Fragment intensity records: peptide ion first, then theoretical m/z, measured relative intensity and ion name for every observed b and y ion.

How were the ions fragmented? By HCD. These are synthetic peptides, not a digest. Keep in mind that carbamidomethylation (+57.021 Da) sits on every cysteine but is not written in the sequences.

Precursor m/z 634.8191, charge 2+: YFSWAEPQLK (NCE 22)
147.113   40 y1; 260.197   20 y2; 311.139   490 b2; 398.171   190 b3
436.237   20 y7^2+; 479.753   120 y8^2+; 485.308   280 y4; 553.287   50 y9^2+
584.250   30 b4; 614.351   180 y5; 655.287   50 b5; 685.388   450 y6
784.330   60 b6; 871.467   260 y7; 958.499   1000 y8; 1105.568   50 y9
1122.526   20 b9

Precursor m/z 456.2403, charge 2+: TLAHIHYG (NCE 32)
215.139   500 b2; 239.103   430 y2; 286.176   30 b3; 313.656   360 y5^2+
337.193   60 b6^2+; 349.174   340 y6^2+; 376.162   1000 y3; 405.716   130 y7^2+
418.724   20 b7^2+; 423.235   240 b4; 489.246   290 y4; 536.319   260 b5
626.305   250 y5; 673.378   220 b6; 697.342   590 y6; 810.426   50 y7

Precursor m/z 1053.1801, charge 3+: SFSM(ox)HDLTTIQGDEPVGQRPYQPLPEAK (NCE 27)
218.150   375 y2; 444.245   1000 y4; 606.234   125 b5; 654.382   250 y6
721.261   250 b6; 790.433   500 y14^2+; 834.345   250 b7; 854.954   875 y15^2+
940.979   250 y17^2+; 1005.008   375 y18^2+; 1061.550   250 y19^2+; 1112.074   500 y20^2+
1162.598   375 y21^2+; 1219.140   500 y22^2+; 1252.579   375 b22^2+; 1276.653   500 y23^2+
1345.183   375 y24^2+; 1357.648   625 b24^2+; 1449.631   250 b13; 1470.695   250 b26^2+